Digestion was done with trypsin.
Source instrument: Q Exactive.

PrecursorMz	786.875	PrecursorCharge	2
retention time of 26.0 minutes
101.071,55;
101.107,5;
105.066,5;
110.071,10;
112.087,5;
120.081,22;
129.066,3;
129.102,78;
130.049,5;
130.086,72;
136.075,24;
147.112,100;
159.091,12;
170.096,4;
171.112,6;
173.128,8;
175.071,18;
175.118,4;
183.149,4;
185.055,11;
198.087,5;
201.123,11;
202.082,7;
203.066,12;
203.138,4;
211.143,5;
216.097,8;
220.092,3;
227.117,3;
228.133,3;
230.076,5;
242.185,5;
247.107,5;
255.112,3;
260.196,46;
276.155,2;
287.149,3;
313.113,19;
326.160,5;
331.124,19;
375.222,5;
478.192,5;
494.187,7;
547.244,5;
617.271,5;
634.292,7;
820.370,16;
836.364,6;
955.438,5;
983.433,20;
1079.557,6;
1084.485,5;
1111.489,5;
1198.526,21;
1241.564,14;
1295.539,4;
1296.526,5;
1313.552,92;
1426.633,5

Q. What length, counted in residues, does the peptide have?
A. Length: 12 residues.

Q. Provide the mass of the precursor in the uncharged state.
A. Multiplying (m/z − 1.00728) by 2 gives a neutral mass of 1571.735 Da.

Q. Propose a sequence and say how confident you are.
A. DSQYWRFTNDIK [0.99]

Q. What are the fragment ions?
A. 101.07 imm Q | 101.11 imm K | 112.09 imm R-NH3 | 120.08 imm F | 129.10 y1-H2O | 130.09 y1-NH3 | 136.08 imm Y | 147.11 y1 | 159.09 imm W | 175.07 a2 | 185.06 b2-H2O | 198.09 internal SQ-H2O | 202.08 internal ND-CO | 203.07 b2 | 216.10 internal SQ | 230.08 internal ND | 242.19 y2-H2O | 260.20 y2 | 313.11 b3-H2O | 331.12 b3 | 375.22 y3 | 478.19 internal FTND | 494.19 b4 | 836.36 b6 | 955.44 a7 | 983.43 b7 | 1079.56 y8 | 1084.49 b8 | 1198.53 b9 | 1295.54 b10-H2O | 1296.53 b10-NH3 | 1313.55 b10 | 1426.63 b11

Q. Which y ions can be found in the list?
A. y1, y2, y3 and y8.